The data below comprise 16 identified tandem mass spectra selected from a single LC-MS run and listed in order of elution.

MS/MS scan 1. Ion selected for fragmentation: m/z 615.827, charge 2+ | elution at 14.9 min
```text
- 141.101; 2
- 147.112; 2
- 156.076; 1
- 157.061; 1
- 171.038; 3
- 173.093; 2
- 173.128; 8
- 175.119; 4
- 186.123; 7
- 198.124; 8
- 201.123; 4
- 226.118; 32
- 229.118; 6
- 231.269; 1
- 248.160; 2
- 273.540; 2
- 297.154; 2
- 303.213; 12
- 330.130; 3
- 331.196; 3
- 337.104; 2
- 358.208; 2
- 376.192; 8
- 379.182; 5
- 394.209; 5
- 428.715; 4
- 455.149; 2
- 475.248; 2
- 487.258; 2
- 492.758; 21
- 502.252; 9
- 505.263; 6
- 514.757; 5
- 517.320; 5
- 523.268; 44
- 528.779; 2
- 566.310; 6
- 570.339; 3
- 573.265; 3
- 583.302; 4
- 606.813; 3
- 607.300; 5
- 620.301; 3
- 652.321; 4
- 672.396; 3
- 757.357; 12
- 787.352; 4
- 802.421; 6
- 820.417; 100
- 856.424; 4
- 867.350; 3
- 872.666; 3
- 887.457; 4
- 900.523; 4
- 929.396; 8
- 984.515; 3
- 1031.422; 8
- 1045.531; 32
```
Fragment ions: y1 147.112; y2 248.160; y4 505.263; y5 652.321; y7 820.417; y9 1045.531; y9++ 523.268; b2 186.123; y3-H2O 358.208; y9-NH3++ 514.757; b4-NH3 394.209; internal PQ-CO 198.124; internal PQ 226.118; internal QPA 297.154; internal PAFEQ 573.265
Candidate sequences: {"GKPQPAFEQTK": 0.99}
Share of listed intensity explained: 56%
Probably co-isolated: VEFVHDSDKR (2+), giving y1 175.119; b2 229.118; y2 303.213; y5 620.301; y6 757.357; y7 856.424; b8 929.396

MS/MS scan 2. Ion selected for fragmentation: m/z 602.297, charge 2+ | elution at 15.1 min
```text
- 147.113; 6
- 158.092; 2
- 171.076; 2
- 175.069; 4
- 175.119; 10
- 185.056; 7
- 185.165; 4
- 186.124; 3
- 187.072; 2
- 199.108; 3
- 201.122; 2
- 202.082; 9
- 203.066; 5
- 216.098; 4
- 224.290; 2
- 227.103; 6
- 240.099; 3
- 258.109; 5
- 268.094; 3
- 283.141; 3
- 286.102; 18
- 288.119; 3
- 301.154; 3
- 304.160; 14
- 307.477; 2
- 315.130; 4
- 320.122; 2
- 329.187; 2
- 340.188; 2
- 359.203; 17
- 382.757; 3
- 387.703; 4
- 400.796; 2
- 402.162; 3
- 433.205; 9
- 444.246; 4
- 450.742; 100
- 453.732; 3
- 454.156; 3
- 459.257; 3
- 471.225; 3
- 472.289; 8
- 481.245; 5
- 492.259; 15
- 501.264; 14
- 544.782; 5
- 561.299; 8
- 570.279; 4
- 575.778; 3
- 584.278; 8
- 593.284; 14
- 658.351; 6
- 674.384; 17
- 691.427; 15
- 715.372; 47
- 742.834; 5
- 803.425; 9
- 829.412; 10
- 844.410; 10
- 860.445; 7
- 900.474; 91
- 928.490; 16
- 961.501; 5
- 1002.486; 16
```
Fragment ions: y1 175.119; y2 304.160; y3 433.205; y4 561.299; y5 674.384; y6 803.425; y7 900.474; y7++ 450.742; y8++ 501.264; y9++ 544.782; b2 203.066; y1-NH3 158.092; y8-H2O++ 492.259; b2-H2O 185.056; b3-H2O 286.102; a2 175.069; internal TP 199.108; internal PE 227.103; internal PEL 340.188
Candidate sequences: {"DSTPELKEER": 0.99}
Share of listed intensity explained: 54%

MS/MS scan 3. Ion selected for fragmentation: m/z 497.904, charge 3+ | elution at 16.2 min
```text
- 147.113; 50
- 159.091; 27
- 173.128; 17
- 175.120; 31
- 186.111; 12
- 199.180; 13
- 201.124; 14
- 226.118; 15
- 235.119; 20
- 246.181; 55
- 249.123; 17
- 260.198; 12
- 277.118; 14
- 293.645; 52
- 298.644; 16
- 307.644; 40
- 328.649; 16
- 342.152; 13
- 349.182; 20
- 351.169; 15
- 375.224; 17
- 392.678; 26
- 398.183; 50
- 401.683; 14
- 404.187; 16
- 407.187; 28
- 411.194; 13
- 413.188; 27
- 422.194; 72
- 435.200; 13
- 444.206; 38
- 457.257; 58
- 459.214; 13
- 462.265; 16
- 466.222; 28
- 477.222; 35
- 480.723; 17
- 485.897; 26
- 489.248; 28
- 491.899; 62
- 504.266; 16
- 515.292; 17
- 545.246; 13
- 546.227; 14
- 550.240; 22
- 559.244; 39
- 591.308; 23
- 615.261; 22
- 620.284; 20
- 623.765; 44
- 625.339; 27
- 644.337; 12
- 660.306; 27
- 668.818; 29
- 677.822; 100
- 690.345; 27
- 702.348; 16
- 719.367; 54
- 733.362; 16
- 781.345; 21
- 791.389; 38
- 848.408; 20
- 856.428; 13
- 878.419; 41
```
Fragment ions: y1 147.113; y2 246.181; y3 375.224; y4 504.266; y5 690.345; y6 791.389; y7 878.419; y11++ 677.822; b2 235.119; b4 477.222; b5++ 307.644; b7++ 401.683; b9++ 559.244; b10++ 623.765; y11-H2O++ 668.818; b4-H2O 459.214; b6-H2O++ 342.152; b7-H2O++ 392.678; b9-H2O++ 550.240; precursor-H2O+++ 491.899; internal PQ 226.118; imm. W 159.091
Candidate sequences: {"HPQNHSTWEEVK": 0.99}
Share of listed intensity explained: 43%

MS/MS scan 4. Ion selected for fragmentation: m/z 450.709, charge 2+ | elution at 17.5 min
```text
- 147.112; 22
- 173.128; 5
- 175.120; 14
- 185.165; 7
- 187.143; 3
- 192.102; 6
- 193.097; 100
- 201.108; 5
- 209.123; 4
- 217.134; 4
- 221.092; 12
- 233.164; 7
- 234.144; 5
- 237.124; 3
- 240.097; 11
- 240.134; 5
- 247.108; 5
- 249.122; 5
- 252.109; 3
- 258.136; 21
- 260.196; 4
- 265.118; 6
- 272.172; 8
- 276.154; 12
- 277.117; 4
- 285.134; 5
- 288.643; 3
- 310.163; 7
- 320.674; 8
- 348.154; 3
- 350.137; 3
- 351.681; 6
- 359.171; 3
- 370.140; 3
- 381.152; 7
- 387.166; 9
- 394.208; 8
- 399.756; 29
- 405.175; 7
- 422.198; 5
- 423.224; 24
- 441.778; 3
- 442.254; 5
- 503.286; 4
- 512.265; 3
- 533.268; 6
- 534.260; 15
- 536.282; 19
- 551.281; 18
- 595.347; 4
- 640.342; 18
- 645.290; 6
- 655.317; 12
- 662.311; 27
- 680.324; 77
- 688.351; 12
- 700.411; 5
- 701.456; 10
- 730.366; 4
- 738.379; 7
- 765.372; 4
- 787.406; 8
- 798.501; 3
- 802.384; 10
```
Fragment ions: y1 147.112; y2 276.154; y3 423.224; y4 551.281; y5 680.324; y6++ 422.198; b2 221.092; b3 350.137; y4-H2O 533.268; y4-NH3 534.260; y5-H2O 662.311; a2 193.097; internal FE-CO 249.122; internal FE 277.117; internal EQF-H2O 387.166; internal EQF 405.175
Candidate sequences: {"GYEQFEK": 0.99}
Share of listed intensity explained: 50%

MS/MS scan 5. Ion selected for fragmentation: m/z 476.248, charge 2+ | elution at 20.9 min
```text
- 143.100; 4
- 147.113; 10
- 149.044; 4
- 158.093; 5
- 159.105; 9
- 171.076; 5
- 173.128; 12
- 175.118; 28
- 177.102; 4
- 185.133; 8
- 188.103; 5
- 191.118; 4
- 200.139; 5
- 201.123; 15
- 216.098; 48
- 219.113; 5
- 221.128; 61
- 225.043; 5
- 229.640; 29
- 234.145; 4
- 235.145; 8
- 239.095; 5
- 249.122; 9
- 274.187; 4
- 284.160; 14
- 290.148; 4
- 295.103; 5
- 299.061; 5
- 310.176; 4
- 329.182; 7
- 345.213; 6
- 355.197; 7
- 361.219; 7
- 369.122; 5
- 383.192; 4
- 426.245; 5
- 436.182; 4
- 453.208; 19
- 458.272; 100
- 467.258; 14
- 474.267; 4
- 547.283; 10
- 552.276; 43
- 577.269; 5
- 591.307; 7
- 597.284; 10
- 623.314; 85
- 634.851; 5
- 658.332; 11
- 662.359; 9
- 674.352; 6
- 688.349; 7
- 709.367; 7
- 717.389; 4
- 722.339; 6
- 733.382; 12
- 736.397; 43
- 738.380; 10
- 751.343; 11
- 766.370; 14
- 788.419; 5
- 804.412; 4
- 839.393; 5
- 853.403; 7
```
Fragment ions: y1 175.118; y2 290.148; y3 453.208; y4 552.276; y5 623.314; y6 736.397; b2 216.098; b3 329.182; y1-NH3 158.093; y3-NH3 436.182; b4-NH3 383.192; a2 188.103
Candidate sequences: {"TNIAVYDR": 0.99}
Share of listed intensity explained: 35%

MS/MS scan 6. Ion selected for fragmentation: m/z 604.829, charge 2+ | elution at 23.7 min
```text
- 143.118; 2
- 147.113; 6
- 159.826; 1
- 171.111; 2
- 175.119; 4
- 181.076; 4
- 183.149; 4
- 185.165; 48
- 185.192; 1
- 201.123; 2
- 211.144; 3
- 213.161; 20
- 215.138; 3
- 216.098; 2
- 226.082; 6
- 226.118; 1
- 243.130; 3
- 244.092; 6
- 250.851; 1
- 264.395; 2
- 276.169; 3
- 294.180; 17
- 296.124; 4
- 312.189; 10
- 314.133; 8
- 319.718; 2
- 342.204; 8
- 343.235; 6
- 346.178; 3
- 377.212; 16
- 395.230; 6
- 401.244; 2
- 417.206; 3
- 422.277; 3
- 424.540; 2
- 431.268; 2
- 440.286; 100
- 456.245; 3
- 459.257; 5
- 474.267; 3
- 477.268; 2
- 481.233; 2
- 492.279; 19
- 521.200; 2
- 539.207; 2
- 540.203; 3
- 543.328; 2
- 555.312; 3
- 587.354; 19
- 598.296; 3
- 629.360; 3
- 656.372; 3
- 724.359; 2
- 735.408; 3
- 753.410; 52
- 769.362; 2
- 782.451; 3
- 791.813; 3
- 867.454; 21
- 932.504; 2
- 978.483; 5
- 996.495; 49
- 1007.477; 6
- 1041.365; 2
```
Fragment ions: y1 147.113; y3 343.235; y4 440.286; y5 555.312; y6 656.372; y7 753.410; y7++ 377.212; y8 867.454; y9 996.495; b2 213.161; b3 342.204; b4 456.245; b7 769.362; y4-H2O 422.277; y7-H2O 735.408; y9-H2O 978.483; a2 185.165; internal EN-CO 216.098; internal EN-H2O 226.082; internal EN 244.092; internal PPV 294.180; internal PTD-H2O 296.124; internal PTD 314.133
Candidate sequences: {"VIENPTDPPVK": 0.99}
Share of listed intensity explained: 72%

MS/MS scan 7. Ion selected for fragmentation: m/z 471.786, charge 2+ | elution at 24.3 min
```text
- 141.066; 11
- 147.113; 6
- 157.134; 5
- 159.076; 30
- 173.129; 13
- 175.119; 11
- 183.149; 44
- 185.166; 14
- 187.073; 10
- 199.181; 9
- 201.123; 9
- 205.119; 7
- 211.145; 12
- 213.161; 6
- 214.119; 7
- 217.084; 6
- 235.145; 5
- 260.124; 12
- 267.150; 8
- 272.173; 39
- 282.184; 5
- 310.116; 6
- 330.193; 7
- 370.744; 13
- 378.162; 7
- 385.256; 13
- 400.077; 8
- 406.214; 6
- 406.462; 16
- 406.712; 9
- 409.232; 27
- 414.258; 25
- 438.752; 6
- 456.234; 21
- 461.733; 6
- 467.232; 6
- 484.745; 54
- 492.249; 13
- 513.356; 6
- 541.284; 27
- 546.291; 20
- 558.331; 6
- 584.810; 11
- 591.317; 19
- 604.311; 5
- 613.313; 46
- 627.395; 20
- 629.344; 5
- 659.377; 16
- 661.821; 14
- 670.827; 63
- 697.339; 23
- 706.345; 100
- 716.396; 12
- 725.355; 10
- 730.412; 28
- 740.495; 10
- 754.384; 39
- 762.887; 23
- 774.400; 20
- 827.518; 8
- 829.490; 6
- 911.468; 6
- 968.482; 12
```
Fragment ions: y1 147.113; y5 558.331; y7 730.412; y8 829.490; b2 213.161; a2 185.166
Candidate sequences: {"LVTASLNPK": 0.85, "something else": 0.15}
Share of listed intensity explained: 6%

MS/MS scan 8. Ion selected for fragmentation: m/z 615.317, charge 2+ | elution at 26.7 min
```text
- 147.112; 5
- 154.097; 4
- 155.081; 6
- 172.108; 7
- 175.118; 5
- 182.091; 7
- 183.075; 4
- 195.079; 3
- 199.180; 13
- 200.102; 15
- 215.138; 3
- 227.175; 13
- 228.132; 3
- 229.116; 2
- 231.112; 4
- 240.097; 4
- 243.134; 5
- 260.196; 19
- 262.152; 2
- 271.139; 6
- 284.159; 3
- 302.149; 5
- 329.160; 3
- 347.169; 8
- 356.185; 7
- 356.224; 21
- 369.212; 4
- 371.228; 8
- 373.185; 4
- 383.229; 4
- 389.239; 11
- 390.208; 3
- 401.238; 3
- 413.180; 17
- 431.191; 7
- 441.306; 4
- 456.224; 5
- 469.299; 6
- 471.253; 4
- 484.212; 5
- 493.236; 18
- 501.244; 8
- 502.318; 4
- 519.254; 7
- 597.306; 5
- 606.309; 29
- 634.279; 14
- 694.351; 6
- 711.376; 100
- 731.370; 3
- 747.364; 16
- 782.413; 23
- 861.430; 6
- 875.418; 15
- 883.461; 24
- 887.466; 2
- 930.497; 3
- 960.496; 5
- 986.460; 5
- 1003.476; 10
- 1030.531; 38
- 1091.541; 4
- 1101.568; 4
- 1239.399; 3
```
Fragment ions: y1 175.118; y6 711.376; y7 782.413; y8 883.461; y9 1030.531; y10 1101.568; b2 200.102; b3 347.169; b5 519.254; y6-NH3 694.351; b2-H2O 182.091; b2-NH3 183.075; b3-H2O 329.160; b4-NH3 431.191; b5-H2O 501.244; a2 172.108; precursor-H2O++ 606.309
Candidate sequences: {"QAFTAPPENVR": 0.99}
Share of listed intensity explained: 48%

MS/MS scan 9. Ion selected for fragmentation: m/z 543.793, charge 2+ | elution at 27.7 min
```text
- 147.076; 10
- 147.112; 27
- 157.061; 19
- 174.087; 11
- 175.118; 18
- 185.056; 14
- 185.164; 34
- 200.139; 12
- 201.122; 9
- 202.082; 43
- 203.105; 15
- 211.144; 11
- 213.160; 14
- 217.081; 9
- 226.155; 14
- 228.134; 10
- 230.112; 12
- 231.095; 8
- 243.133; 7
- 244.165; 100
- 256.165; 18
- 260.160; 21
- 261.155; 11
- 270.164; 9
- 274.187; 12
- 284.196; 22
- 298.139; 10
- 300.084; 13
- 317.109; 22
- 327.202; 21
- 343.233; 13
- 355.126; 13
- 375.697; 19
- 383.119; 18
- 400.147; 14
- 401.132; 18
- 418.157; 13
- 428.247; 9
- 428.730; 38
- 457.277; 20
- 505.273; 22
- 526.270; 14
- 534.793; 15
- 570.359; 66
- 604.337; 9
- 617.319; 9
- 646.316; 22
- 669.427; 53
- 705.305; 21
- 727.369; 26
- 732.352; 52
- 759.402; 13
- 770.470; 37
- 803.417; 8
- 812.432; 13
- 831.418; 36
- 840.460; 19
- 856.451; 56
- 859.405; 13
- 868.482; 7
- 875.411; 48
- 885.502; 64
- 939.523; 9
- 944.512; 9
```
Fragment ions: y1 147.112; y2 244.165; y3 343.233; y4 457.277; y5 570.359; y6 669.427; y7 770.470; y8 885.502; b2 202.082; b3 317.109; b4 418.157; y2-H2O 226.155; y8-NH3 868.482; b2-NH3 185.056; b3-NH3 300.084; b4-H2O 400.147; b4-NH3 401.132; a2 174.087; precursor-H2O++ 534.793; internal VL-CO 185.164; internal LN-CO 200.139; internal TV 201.122; internal VL 213.160; internal DT 217.081; internal LN 228.134; internal VLN 327.202; internal TVLN 428.247
Candidate sequences: {"SNDTVLNVPK": 0.99}
Share of listed intensity explained: 50%

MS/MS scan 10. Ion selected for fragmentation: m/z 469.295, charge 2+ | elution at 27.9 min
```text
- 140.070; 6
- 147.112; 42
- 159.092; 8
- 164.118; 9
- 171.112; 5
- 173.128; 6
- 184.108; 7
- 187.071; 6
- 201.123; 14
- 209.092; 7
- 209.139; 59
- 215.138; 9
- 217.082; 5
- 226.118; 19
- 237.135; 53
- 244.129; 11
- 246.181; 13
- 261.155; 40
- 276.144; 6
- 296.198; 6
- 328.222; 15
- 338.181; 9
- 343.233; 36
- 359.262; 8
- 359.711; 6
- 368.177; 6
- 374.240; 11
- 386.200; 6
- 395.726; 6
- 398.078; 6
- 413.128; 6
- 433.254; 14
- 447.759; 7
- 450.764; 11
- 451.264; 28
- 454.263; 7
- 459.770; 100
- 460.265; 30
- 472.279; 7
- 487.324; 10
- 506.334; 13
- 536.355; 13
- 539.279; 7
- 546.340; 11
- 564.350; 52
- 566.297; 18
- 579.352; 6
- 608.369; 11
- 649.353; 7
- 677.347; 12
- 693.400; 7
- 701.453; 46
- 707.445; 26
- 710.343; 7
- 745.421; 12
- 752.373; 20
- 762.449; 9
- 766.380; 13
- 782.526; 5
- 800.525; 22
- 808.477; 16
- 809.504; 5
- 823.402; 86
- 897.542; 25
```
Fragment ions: y1 147.112; y2 261.155; y3 374.240; y4 487.324; y6 701.453; y7 800.525; b2 237.135; b3 338.181; b4 451.264; b5 564.350; y2-NH3 244.129; b4-H2O 433.254; b5-H2O 546.340; a2 209.139; a5 536.355; internal TLL 328.222
Candidate sequences: {"HVTLLINK": 0.99}
Share of listed intensity explained: 39%

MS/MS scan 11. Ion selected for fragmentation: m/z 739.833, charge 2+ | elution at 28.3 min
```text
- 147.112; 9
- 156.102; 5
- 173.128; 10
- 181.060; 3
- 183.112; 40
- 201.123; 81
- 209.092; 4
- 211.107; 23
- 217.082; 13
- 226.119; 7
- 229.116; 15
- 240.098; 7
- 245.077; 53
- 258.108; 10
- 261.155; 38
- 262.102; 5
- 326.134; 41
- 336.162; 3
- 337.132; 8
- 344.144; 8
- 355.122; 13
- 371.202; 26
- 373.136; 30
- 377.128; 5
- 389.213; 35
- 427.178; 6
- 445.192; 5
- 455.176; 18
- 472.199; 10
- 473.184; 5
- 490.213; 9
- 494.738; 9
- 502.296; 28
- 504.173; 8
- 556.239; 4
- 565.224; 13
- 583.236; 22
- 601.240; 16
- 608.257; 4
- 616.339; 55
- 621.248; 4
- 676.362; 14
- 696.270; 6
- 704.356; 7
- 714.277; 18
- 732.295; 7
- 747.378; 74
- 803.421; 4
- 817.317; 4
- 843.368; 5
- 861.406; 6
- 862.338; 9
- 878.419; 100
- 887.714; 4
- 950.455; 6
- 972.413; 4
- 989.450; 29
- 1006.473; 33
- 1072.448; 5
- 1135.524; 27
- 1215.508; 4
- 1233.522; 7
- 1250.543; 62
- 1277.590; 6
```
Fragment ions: y1 147.112; y2 261.155; y3 389.213; y4 502.296; y5 616.339; y6 747.378; y7 878.419; y8 1006.473; y9 1135.524; y10 1250.543; b2 229.116; b3 344.144; b4 473.184; b5 601.240; y3-H2O 371.202; y8-NH3 989.450; y10-NH3 1233.522; b2-H2O 211.107; b3-H2O 326.134; b4-H2O 455.176; b5-H2O 583.236; b6-H2O 714.277; b9-H2O 1072.448; a2 201.123; a4 445.192; internal DE-CO 217.082; internal EQ-H2O 240.098; internal DE 245.077; internal EQ 258.108; internal DEQ-H2O 355.122; internal DEQ 373.136; internal MMN 377.128; internal VDEQ 472.199; internal MMNI 490.213; internal DEQM 504.173
Candidate sequences: {"EVDEQMMNIQNK": 0.99}
Share of listed intensity explained: 82%

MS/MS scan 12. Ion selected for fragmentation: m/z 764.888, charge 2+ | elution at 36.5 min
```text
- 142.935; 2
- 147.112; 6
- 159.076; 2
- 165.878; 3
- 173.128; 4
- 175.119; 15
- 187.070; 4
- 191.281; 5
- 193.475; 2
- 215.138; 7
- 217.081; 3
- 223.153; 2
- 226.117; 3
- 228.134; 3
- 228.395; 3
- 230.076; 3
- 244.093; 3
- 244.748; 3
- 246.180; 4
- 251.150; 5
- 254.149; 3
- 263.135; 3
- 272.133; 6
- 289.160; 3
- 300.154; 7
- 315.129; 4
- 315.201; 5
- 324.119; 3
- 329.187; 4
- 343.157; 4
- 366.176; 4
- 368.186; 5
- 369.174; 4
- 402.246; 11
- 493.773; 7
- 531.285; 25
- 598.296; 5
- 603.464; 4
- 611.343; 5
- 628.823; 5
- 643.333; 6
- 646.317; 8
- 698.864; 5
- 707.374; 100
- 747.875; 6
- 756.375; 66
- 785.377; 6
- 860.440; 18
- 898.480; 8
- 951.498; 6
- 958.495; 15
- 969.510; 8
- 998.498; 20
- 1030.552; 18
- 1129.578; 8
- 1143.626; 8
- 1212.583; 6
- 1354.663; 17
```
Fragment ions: y1 175.119; y2 289.160; y3 402.246; y4 531.285; y5 646.317; y8++ 493.773; y12++ 707.374; b2 187.070; b3 300.154; b9 998.498; b12 1354.663; y2-NH3 272.133; y6-NH3 785.377; y7-NH3 898.480; y8-NH3 969.510; y10-NH3 1212.583; y12-NH3++ 698.864; a2 159.076; precursor-NH3++ 756.375; internal LN 228.134; internal NE 244.093; internal NEA 315.129
Candidate sequences: {"DALNEALRDELNR": 0.99}
Share of listed intensity explained: 63%

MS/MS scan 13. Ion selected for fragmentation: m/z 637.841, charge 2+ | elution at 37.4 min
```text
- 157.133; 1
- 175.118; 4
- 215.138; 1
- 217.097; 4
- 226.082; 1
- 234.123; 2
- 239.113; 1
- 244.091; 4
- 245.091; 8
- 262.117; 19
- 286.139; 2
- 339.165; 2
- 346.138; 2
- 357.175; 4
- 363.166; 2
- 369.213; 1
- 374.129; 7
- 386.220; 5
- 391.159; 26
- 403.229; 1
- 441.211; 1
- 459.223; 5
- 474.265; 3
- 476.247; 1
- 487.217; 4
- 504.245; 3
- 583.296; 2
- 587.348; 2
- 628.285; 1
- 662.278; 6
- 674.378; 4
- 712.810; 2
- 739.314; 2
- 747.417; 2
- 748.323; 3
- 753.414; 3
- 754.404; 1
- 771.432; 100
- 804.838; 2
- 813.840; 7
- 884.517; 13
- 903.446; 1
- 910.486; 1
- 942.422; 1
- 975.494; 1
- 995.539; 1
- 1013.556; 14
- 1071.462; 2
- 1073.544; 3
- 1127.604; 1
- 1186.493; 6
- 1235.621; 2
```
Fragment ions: y1 175.118; y3 403.229; y4 474.265; y5 587.348; y6 674.378; y7 771.432; y7++ 386.220; y8 884.517; y9 1013.556; y10 1127.604; b2 262.117; b3 391.159; b4 504.245; y7-NH3 754.404; y9-H2O 995.539; b2-NH3 245.091; b3-NH3 374.129; b4-NH3 487.217; a2 234.123; a3 363.166; a4 476.247; internal NE-H2O 226.082; internal NE 244.091; internal NEL-H2O 339.165; internal NEL 357.175; internal PSIA 369.213
Candidate sequences: {"FNELPSIAVER": 0.99}
Share of listed intensity explained: 79%
Probably co-isolated: DGLMATHDEETENFFR (3+), giving b3 286.139; y4 583.296; y7 942.422; y9 1186.493

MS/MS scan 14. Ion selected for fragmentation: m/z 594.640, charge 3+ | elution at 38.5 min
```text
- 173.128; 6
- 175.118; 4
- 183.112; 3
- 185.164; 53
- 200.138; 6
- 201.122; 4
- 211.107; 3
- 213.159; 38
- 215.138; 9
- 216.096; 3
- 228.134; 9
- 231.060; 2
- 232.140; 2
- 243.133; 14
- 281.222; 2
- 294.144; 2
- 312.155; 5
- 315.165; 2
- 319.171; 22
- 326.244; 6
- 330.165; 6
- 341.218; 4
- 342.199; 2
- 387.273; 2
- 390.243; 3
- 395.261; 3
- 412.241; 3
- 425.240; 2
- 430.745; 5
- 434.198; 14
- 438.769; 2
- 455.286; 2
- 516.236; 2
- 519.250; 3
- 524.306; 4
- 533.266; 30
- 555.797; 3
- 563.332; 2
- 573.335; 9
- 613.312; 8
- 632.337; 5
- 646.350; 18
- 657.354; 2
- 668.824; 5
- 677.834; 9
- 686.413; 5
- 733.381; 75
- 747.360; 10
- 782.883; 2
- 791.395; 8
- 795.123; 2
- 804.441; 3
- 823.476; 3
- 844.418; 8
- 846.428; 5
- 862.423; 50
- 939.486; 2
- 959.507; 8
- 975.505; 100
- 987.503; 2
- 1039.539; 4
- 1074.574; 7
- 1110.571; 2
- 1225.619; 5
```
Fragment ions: y1 175.118; y3 387.273; y5 573.335; y6 686.413; y7 823.476; y7++ 412.241; y9 1039.539; y10 1110.571; y10++ 555.797; y11 1225.619; y11++ 613.312; y12++ 677.834; y14++ 791.395; b2 201.122; b3 315.165; y12-H2O++ 668.824; y14-NH3++ 782.883; b2-H2O 183.112; a2 173.128
Candidate sequences: {"VTNLEDASEHIGEVLR": 0.90}
Share of listed intensity explained: 14%

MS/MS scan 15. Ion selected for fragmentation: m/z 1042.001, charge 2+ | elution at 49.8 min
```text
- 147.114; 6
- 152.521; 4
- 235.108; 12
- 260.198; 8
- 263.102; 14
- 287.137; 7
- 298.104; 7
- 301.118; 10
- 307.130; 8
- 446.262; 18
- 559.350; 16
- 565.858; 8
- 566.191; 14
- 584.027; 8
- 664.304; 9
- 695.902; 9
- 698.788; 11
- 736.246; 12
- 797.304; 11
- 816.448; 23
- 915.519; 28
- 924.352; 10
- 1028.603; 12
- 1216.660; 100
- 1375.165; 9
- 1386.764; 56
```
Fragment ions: y1 147.114; y2 260.198; y4 446.262; y5 559.350; y7 816.448; y8 915.519; y9 1028.603; y11 1216.660; y13 1386.764; b2 263.102; b5 566.191; b9 924.352; b7-H2O 736.246; a2 235.108
Candidate sequences: {"DFMDGMGLGMLVEQLGELK": 0.99}
Share of listed intensity explained: 77%

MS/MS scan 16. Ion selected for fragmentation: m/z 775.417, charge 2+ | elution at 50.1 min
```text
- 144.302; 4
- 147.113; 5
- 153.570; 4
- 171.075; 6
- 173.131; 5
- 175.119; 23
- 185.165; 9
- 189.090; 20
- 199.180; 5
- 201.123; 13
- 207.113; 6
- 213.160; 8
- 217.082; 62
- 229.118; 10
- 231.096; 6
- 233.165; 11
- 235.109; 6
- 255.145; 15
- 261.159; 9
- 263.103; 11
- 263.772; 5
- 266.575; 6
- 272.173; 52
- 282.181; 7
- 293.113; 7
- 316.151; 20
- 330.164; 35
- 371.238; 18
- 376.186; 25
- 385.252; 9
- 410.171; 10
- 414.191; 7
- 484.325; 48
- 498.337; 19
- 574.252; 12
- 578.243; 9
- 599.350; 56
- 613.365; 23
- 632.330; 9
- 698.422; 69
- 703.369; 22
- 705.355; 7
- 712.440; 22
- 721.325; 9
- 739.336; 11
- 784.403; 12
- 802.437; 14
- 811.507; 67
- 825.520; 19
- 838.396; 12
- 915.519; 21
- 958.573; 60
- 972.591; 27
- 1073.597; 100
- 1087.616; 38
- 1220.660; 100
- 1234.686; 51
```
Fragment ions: y1 175.119; y2 272.173; y3 371.238; y4 484.325; y5 599.350; y6 698.422; y7 811.507; y8 958.573; y9 1073.597; y10 1220.660; b2 217.082; b3 330.164; b6 739.336; y2-NH3 255.145; b5-H2O 574.252; b6-H2O 721.325; a2 189.090; internal LV-CO 185.165; internal DI-CO 201.123; internal LV 213.160; internal DI 229.118; internal IF-CO 233.165; internal FD-CO 235.109; internal IF 261.159; internal FD 263.103; internal DIF 376.186; internal FDF 410.171
Candidate sequences: {"TDIFDFLVDIVPR": 0.90}
Share of listed intensity explained: 68%

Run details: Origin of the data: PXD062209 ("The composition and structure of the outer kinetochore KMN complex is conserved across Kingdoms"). The sample is from Arabidopsis thaliana. Conditions of this sample: material: cell suspension culture; extract: GSrhino affinity purification, on-bead digest. The proteins underwent trypsin digestion. The instrument was Q Exactive.